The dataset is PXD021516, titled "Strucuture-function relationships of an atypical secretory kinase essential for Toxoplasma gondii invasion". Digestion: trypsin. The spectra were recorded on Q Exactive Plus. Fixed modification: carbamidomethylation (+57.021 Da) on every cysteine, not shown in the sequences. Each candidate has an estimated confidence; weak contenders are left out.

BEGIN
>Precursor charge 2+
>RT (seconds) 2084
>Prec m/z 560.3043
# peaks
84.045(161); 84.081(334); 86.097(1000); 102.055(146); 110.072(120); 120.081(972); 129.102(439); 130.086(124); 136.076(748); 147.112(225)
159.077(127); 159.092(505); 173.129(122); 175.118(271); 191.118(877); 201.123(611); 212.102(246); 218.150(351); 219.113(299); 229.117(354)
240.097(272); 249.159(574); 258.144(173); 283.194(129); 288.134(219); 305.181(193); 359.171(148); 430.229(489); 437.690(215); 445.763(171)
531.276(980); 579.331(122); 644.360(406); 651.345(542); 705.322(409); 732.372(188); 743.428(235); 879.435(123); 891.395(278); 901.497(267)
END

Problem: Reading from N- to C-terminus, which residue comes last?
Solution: That is lysine (K).

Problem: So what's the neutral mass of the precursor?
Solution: Multiplying (m/z − 1.00728) by 2 gives a neutral mass of 1118.594 Da.

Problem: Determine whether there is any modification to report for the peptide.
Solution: None to report.

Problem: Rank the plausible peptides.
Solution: AFSAVIPESAK (prob. 0.99)

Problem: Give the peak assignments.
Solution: 84.05 imm E-H2O | 84.08 imm K-NH3 | 86.10 imm L/I | 102.06 imm E | 120.08 imm F | 129.10 y1-H2O | 130.09 y1-NH3 | 147.11 y1 | 159.08 int SA | 191.12 a2 | 201.12 y2-NH3 | 218.15 y2 | 219.11 b2 | 258.14 int SAV | 288.13 b3-H2O | 305.18 y3 | 359.17 b4-H2O | 531.28 y5 | 644.36 y6 | 743.43 y7 | 901.50 y9

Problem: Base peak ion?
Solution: At m/z 86.097: imm L/I, corresponding to the immonium ion of leucine or isoleucine.

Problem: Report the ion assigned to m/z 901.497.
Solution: The identity of the m/z 901.497 peak is y9: the last 9 residues (SAVIPESAK), charge 1+.

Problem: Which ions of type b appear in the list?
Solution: b2.

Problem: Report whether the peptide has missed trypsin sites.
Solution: No site was missed.